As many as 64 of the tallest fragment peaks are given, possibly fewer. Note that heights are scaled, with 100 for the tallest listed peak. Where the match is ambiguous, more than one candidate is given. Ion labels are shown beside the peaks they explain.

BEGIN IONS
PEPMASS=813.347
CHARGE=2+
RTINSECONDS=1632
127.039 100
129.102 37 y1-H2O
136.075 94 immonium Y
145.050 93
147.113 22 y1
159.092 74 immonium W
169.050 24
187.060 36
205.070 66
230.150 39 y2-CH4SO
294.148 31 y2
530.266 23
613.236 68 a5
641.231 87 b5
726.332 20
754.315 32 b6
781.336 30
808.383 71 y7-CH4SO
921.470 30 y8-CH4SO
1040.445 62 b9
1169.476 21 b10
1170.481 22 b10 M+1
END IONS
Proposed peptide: SDWDHLTGQEYM[Oxidation]K
Certainty: confident
Modified residues: oxidation on M12; Formula: C70H100N18O25S; Backbone bonds with an ion: 6 of 12; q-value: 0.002; Specificity: one end was not made by the enzyme; Order taken from the database: S1-H5, T7-Q9

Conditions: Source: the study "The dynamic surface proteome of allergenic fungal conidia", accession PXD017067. Sample details: material: resting conidia. Protease for the digest: trypsin. Mass spectrometer used: Q Exactive.